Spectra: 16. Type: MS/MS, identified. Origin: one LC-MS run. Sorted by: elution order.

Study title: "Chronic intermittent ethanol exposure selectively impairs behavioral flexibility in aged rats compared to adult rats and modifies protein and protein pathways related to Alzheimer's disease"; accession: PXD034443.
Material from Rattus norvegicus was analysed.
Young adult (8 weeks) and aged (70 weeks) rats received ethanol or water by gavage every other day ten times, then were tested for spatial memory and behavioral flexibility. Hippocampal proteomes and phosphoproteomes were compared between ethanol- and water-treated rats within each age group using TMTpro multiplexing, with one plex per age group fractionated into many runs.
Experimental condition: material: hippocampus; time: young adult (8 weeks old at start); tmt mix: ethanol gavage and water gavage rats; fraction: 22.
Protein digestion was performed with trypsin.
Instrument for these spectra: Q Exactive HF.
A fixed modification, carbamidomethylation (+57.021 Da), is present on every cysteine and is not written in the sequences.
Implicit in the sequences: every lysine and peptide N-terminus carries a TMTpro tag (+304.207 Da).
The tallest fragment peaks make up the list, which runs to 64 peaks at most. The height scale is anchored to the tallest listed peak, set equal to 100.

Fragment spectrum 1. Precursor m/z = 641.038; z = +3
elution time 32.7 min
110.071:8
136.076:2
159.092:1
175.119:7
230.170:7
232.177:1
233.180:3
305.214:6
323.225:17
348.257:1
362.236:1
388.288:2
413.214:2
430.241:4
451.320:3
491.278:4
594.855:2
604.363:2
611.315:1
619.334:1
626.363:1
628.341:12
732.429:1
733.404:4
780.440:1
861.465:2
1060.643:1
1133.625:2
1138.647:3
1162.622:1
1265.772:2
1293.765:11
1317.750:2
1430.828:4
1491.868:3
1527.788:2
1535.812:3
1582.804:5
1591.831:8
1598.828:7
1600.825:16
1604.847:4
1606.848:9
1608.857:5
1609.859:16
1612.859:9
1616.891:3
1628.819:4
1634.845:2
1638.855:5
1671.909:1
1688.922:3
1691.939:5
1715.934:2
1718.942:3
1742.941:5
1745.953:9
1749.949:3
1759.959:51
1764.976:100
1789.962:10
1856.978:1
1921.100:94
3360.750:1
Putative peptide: GEIEQKPTPASR - 0.90
Identified fragments:
175.119 y1
305.214 cleaved tag
362.236 b1
413.214 y4-NH3
430.241 y4
491.278 b2
594.855 y8^2+
604.363 b3
611.315 y6-NH3
628.341 y6
733.404 b4
780.440 y11^2+
861.465 b5
1060.643 y7
1265.772 a6
1293.765 b6
1317.750 y9
1430.828 y10
1491.868 b8
1921.100 prec

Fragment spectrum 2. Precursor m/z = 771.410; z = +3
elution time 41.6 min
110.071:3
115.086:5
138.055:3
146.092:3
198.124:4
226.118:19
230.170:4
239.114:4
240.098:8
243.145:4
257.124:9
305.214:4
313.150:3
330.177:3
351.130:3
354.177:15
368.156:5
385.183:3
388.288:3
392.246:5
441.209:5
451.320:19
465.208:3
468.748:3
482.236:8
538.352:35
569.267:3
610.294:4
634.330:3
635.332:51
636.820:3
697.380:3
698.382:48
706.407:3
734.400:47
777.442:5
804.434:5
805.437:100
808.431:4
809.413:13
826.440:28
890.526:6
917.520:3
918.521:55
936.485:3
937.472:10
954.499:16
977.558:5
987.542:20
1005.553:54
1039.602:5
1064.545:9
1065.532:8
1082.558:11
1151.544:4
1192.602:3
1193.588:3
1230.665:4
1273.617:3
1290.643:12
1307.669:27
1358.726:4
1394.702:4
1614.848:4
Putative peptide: SQDVAISPQQQQCSK - 0.99
Identified fragments:
198.124 int(PQ-CO)
226.118 int(PQ)
257.124 int(QQ)
305.214 cleaved tag
313.150 int(SPQ)
354.177 int(PQQ)
385.183 int(QQQ)
392.246 b1
441.209 int(SPQQ)
451.320 y1
468.748 y5-H2O^2+
482.236 int(PQQQ)
538.352 y2
610.294 int(PQQQQ)
635.332 b3
698.382 y3
706.407 a4
734.400 b4
777.442 a5
805.437 b5
808.431 y4-H2O
809.413 y4-NH3
826.440 y4
890.526 a6
918.521 b6
936.485 y5-H2O
937.472 y5-NH3
954.499 y5
977.558 a7
987.542 b7-H2O
1005.553 b7
1064.545 y6-H2O
1065.532 y6-NH3
1082.558 y6
1192.602 y7-H2O
1193.588 y7-NH3
1230.665 b9
1290.643 y8-NH3
1307.669 y8
1358.726 b10
1394.702 y9
1614.848 b12

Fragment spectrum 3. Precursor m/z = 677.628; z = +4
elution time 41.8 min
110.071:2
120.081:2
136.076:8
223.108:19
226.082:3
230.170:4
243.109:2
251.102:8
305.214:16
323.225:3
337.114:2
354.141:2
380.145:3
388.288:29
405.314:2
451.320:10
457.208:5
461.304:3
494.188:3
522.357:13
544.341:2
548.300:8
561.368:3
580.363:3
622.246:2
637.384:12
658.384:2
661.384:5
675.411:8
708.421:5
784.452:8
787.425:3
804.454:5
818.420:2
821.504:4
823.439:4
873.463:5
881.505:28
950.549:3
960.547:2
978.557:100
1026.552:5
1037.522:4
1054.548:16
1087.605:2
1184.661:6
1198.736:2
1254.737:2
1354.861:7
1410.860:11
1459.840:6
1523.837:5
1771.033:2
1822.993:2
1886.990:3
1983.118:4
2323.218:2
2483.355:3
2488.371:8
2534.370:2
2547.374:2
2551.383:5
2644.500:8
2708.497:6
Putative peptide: QDLPDAM[Oxidation]KPHEIQEK - 0.90
Identified fragments:
110.071 immonium H
305.214 cleaved tag
451.320 y1
548.300 b2
580.363 y2
661.384 b3
708.421 y3
821.504 y4
873.463 b5
950.549 y5
1087.605 y6
1184.661 y7
1459.840 b8-CH4SO
1523.837 b8
1771.033 y10-CH4SO
1822.993 b11-CH4SO
1886.990 b11
1983.118 y12-CH4SO

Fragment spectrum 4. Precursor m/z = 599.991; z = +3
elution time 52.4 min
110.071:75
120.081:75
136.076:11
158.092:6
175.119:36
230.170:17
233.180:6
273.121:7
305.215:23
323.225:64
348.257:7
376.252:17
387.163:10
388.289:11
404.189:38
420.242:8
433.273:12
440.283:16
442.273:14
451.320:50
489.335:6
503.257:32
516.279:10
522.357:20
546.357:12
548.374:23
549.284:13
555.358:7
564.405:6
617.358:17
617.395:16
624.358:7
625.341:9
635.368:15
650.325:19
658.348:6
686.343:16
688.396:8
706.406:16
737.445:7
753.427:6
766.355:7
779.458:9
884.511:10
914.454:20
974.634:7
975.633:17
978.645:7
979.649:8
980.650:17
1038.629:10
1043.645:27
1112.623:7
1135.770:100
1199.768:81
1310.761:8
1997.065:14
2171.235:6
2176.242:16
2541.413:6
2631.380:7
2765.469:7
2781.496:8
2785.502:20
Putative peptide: DEHLDFIQAHLR - 0.99
Identified fragments:
110.071 immonium H
120.081 immonium F
158.092 y1-NH3
175.119 y1
305.215 cleaved tag
420.242 b1
549.284 b2
624.358 y5
625.341 y10^2+
658.348 a3
686.343 b3
737.445 y6
884.511 y7
914.454 b5
1112.623 y9

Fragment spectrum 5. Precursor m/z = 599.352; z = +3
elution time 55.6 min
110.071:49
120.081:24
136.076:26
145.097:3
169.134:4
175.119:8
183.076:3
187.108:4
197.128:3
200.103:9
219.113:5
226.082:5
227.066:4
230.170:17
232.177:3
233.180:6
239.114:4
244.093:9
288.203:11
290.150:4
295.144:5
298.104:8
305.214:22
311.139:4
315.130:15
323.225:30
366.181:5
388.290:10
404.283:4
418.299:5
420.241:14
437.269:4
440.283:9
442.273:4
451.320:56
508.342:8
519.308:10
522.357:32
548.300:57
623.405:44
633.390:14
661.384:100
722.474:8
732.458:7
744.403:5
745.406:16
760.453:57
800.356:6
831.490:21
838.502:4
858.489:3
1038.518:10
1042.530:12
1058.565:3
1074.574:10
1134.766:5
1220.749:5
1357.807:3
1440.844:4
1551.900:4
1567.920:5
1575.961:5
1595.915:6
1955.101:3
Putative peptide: DQLVAQDVTAK - 0.99
Identified fragments:
200.103 int(AQ)
244.093 int(QD)
305.214 cleaved tag
315.130 int(AQD)
420.241 b1
451.320 y1
522.357 y2
548.300 b2
623.405 y3
633.390 a3
661.384 b3
722.474 y4
732.458 a4
760.453 b4
831.490 b5
1074.574 b7

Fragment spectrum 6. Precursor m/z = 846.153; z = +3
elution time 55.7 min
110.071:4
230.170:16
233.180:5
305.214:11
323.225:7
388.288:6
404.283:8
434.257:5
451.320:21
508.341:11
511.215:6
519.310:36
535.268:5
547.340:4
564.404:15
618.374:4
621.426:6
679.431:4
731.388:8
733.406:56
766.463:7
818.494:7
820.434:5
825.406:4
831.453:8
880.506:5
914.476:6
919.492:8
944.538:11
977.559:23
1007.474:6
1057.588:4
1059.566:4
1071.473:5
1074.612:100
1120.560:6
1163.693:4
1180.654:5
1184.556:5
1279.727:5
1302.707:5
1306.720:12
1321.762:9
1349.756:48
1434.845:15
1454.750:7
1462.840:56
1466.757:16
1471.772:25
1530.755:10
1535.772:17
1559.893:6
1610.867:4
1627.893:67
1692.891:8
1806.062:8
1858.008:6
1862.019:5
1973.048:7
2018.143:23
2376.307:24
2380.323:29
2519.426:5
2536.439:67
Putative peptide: VDPDKGELPPNSDIK - 0.99
Identified fragments:
305.214 cleaved tag
404.283 b1
451.320 y1
511.215 int(PPNSD)
519.310 b2
564.404 y2
679.431 y3
731.388 b4
766.463 y4
831.453 int(PDKGE)
880.506 y5
944.538 int(PDKGEL)
977.559 y6
1057.588 y7-NH3
1074.612 y7
1163.693 b5
1321.762 a7
1349.756 b7
1434.845 a8
1462.840 b8
1559.893 b9
1806.062 y11
1858.008 b12
1973.048 b13
2018.143 y13
2536.439 prec

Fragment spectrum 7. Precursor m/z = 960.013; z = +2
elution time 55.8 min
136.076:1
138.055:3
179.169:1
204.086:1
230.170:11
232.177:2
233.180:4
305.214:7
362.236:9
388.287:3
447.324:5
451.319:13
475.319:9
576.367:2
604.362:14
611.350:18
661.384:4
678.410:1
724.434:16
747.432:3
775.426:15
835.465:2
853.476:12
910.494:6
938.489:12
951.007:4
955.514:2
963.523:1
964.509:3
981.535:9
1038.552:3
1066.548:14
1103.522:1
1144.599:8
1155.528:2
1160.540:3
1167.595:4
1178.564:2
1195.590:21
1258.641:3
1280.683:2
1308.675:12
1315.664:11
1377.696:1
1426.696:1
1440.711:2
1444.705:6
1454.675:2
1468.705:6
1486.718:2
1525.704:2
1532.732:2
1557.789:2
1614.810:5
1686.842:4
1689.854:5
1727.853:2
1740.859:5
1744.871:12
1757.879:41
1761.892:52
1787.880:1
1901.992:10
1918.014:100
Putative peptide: GIEGNYQELCK - 0.99
Identified fragments:
136.076 immonium Y
305.214 cleaved tag
362.236 b1
447.324 a2
451.319 y1
475.319 b2
576.367 a3
604.362 b3
611.350 y2
661.384 b4
724.434 y3
747.432 a5
775.426 b5
835.465 y4-H2O
853.476 y4
910.494 a6
938.489 b6
951.007 prec-H2O^2+
963.523 y5-H2O
964.509 y5-NH3
981.535 y5
1038.552 a7
1066.548 b7
1144.599 y6
1167.595 a8
1178.564 b8-NH3
1195.590 b8
1258.641 y7
1280.683 a9
1308.675 b9
1315.664 y8
1426.696 y9-H2O
1440.711 a10
1444.705 y9
1468.705 b10
1557.789 y10

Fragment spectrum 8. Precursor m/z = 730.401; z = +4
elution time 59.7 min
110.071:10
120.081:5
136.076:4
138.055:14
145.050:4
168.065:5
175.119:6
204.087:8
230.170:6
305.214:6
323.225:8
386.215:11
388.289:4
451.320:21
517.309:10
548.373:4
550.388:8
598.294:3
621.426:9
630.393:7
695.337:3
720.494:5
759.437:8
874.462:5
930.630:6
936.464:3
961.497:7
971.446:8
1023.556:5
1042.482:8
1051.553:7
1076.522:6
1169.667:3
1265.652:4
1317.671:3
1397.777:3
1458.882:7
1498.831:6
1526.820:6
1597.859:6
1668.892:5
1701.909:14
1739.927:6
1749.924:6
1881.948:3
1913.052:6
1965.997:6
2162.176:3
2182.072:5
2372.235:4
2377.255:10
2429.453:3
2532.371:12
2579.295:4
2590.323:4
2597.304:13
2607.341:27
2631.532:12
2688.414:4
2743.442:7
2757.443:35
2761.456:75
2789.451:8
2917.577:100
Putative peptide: KSESEVEEAAAIIAQRPDNPR - 0.90
Identified fragments:
175.119 y1
305.214 cleaved tag
386.215 y3
598.294 y5
936.464 y8-NH3
1169.667 b5
1397.777 b7
1498.831 a8
1526.820 b8
1597.859 b9
1668.892 b10
1739.927 b11
1749.924 y16
1965.997 y18
2182.072 y20

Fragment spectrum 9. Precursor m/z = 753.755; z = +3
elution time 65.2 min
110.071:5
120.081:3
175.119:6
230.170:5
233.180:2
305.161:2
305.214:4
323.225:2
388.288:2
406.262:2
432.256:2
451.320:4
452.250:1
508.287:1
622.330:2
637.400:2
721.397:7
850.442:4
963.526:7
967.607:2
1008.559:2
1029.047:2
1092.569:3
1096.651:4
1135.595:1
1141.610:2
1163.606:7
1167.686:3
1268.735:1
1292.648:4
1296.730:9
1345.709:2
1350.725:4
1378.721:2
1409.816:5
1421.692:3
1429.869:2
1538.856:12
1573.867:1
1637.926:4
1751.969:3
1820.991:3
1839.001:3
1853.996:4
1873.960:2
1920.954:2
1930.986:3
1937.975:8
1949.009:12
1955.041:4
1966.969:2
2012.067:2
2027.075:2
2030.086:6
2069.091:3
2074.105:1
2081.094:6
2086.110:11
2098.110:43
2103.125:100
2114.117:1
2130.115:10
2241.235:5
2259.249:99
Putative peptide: TKEEAELEVNSVFR - 0.99
Identified fragments:
120.081 immonium F
175.119 y1
305.161 y2-NH3
305.214 cleaved tag
406.262 b1
508.287 y4
622.330 y5
721.397 y6
850.442 y7
963.526 y8
967.607 b3
1092.569 y9
1096.651 b4
1163.606 y10
1167.686 b5
1268.735 a6
1292.648 y11
1296.730 b6
1409.816 b7
1421.692 y12
1538.856 b8
1637.926 b9
1751.969 b10
1820.991 b11-H2O
1839.001 b11
1853.996 y13
2259.249 prec

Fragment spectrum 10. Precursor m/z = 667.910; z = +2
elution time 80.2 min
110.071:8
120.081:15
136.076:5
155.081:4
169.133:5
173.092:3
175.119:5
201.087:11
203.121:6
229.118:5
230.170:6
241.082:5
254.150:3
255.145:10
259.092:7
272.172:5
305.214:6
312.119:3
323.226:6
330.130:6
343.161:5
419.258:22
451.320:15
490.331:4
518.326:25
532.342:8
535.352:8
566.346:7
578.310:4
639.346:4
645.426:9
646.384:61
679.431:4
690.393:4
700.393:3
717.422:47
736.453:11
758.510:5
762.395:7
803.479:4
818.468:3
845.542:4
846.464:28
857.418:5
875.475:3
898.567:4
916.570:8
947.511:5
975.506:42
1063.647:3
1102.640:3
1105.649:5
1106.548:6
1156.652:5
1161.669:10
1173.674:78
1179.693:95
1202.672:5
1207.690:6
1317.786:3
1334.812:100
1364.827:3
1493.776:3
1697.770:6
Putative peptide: NLILSAFPR - 0.90
Identified fragments:
120.081 immonium F
175.119 y1
255.145 y2-NH3
272.172 y2
305.214 cleaved tag
419.258 b1
532.342 b2
645.426 b3
690.393 y6
758.510 b4
803.479 y7
845.542 b5
898.567 b6-H2O
916.570 b6
1063.647 b7
1334.812 prec

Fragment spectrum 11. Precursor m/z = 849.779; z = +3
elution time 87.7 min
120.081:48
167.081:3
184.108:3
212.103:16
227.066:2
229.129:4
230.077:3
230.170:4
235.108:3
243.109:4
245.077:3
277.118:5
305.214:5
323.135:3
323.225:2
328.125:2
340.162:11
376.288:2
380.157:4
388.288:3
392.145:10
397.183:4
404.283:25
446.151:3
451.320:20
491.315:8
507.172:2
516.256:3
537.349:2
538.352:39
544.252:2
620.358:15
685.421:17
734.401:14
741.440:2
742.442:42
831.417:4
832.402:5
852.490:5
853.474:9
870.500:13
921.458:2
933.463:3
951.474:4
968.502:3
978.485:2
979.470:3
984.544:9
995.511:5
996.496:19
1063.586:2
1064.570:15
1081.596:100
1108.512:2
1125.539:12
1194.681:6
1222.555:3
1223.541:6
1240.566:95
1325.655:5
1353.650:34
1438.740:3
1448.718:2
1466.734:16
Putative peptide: VSENDFEDLLPNQGFSK - 0.99
Identified fragments:
120.081 immonium F
184.108 int(PN-CO)
212.103 int(PN)
227.066 int(ED-H2O)
230.077 int(ND)
235.108 int(FS)
243.109 int(NQ)
245.077 int(ED)
277.118 int(FE)
305.214 cleaved tag
340.162 int(PNQ)
376.288 a1
392.145 int(DFE)
397.183 int(PNQG)
404.283 b1
446.151 int(SEND)
451.320 y1
491.315 b2
507.172 int(DFED)
538.352 y2
544.252 int(PNQGF)
620.358 b3
685.421 y3
734.401 b4
742.442 y4
831.417 b5-H2O
832.402 b5-NH3
852.490 y5-H2O
853.474 y5-NH3
870.500 y5
968.502 a6
978.485 b6-H2O
979.470 b6-NH3
984.544 y6
996.496 b6
1063.586 y7-H2O
1064.570 y7-NH3
1081.596 y7
1108.512 b7-NH3
1125.539 b7
1194.681 y8
1222.555 b8-H2O
1223.541 b8-NH3
1240.566 b8
1325.655 a9
1353.650 b9
1438.740 a10
1448.718 b10-H2O
1466.734 b10

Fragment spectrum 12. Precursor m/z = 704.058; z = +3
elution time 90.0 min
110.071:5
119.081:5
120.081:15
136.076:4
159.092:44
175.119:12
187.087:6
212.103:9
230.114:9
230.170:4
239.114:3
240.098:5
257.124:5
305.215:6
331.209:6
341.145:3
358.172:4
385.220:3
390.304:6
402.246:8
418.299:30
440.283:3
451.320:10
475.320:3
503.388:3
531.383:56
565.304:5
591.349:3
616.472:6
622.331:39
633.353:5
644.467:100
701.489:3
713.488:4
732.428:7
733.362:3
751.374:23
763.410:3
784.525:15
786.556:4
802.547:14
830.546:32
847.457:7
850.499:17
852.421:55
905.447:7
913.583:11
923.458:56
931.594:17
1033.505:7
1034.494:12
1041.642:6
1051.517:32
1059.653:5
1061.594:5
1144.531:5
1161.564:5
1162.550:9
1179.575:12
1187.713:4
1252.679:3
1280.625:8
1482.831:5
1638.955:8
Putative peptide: LLLWTQQATEGYAGVR - 0.99
Identified fragments:
136.076 immonium Y
159.092 immonium W
175.119 y1
212.103 int(TQ-H2O)
230.114 int(TQ)
257.124 int(QQ)
305.215 cleaved tag
331.209 y3
358.172 int(TQQ)
385.220 y4-NH3
390.304 a1
402.246 y4
418.299 b1
503.388 a2
531.383 b2
565.304 y5
616.472 a3
622.331 y6
644.467 b3
733.362 y7-H2O
751.374 y7
802.547 a4
830.546 b4
852.421 y8
905.447 y9-H2O
913.583 b5-H2O
923.458 y9
931.594 b5
1033.505 y10-H2O
1034.494 y10-NH3
1041.642 b6-H2O
1051.517 y10
1059.653 b6
1161.564 y11-H2O
1162.550 y11-NH3
1179.575 y11
1187.713 b7
1280.625 y12

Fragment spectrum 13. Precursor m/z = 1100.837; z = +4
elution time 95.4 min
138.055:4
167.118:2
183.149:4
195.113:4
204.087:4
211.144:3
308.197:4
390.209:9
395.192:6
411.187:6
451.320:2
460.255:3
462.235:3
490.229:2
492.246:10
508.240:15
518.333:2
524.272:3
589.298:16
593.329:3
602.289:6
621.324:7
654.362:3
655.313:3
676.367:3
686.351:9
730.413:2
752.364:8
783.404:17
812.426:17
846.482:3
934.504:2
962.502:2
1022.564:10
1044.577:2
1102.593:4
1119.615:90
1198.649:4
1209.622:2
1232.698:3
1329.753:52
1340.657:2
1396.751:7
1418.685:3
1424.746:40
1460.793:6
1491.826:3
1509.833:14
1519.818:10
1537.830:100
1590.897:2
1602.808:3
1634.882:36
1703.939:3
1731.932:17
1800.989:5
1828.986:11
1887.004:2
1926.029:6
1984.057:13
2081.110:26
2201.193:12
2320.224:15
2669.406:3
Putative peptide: RPASEQAGPPELPPPPPPAEPPPTDLMPLPPLPLPDGSAR - 0.90
Identified fragments:
167.118 int(PP-CO)
183.149 int(LP-CO)
195.113 int(PP)
211.144 int(LP)
308.197 int(LPP)
390.209 y4
395.192 int(PPAE)
411.187 int(PPTD)
460.255 int(PPPPA)
492.246 int(PPPAE)
508.240 int(PPPTD)
518.333 int(PLPPL)
524.272 int(PPTDL)
589.298 int(PPPPAE)
602.289 y6
621.324 int(PPPTDL)
655.313 int(PPTDLM)
812.426 y8
1022.564 y10
1044.577 b7
1102.593 y11-NH3
1119.615 y11
1198.649 b9
1232.698 y12
1329.753 y13
1396.751 a11
1424.746 b11
1460.793 y14
1509.833 a12
1519.818 b12-H2O
1537.830 b12
1634.882 b13
1703.939 a14
1731.932 b14
1800.989 a15
1828.986 b15
1887.004 y18
1926.029 b16
1984.057 y19
2081.110 y20
2320.224 b20
2669.406 y26

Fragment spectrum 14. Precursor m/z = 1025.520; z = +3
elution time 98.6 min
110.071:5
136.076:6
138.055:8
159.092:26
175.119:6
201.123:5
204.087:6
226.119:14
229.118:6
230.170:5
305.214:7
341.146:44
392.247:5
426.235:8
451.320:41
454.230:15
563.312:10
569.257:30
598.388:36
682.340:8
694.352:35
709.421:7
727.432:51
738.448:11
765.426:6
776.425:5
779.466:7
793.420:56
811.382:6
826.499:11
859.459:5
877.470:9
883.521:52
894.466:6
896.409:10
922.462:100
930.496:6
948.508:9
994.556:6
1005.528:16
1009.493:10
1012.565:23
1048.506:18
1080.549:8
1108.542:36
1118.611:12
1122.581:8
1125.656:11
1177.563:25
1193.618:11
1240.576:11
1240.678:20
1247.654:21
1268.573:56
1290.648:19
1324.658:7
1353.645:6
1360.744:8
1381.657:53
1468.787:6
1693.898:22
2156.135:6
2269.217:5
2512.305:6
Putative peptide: SGNMVEWCLPQDIDLEGVEFK - 0.99
Identified fragments:
159.092 immonium W
201.123 int(VE-CO)
226.119 int(PQ)
229.118 int(VE)
305.214 cleaved tag
341.146 int(PQD)
392.247 b1
451.320 y1
454.230 int(LPQD)
563.312 b3
569.257 int(PQDID)
598.388 y2
682.340 int(PQDIDL)
694.352 b4
709.421 y3-H2O
727.432 y3
765.426 a5
793.420 b5
826.499 y4
883.521 y5
894.466 a6
922.462 b6
994.556 y6-H2O
1012.565 y6
1080.549 a7
1108.542 b7
1125.656 y7
1240.576 a8
1240.678 y8
1268.573 b8
1381.657 b9
1468.787 y10
1693.898 y12

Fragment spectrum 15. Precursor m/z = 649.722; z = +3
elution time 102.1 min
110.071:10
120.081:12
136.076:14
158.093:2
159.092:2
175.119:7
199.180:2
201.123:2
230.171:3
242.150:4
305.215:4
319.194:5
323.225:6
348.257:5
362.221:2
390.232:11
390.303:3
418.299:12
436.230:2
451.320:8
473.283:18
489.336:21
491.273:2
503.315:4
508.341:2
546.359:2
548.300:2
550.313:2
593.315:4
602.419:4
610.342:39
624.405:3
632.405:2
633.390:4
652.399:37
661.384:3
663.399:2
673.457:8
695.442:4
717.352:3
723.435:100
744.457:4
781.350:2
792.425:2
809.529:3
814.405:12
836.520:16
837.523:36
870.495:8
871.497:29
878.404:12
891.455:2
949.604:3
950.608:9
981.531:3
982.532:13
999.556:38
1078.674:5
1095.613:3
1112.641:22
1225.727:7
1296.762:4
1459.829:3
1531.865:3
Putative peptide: LAYAIIQFLHGQLR - 0.99
Identified fragments:
110.071 immonium H
120.081 immonium F
136.076 immonium Y
158.093 y1-NH3
175.119 y1
242.150 int(IQ)
305.215 cleaved tag
362.221 y6^2+
390.303 a1
418.299 b1
436.230 int(LHGQ)
473.283 y4
489.336 b2
593.315 y5-NH3
610.342 y5
624.405 a3
652.399 b3
695.442 a4
723.435 b4
836.520 b5
870.495 y7
949.604 b6
981.531 y8-NH3

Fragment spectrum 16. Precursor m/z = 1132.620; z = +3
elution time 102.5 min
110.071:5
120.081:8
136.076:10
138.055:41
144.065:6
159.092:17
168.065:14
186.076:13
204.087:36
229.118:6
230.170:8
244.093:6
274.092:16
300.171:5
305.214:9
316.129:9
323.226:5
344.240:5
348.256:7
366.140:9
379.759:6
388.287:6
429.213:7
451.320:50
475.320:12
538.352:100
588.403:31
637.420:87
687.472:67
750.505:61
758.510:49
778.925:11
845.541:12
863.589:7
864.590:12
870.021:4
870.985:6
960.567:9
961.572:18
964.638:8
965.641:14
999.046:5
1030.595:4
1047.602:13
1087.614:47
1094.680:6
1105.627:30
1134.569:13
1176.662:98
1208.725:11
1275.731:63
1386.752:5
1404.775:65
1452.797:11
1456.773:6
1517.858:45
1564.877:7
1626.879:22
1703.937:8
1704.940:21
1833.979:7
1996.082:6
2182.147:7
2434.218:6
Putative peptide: GILVASDSGAVELWELDENETLIVSK - 0.99
Identified fragments:
159.092 immonium W
229.118 int(VE)
244.093 int(EN)
300.171 int(LW)
305.214 cleaved tag
316.129 int(WE)
429.213 int(ELW)
451.320 y1
475.320 b2
538.352 y2
588.403 b3
637.420 y3
687.472 b4
750.505 y4
758.510 b5
845.541 b6
863.589 y5
960.567 b7
964.638 y6
1047.602 b8
1564.877 y11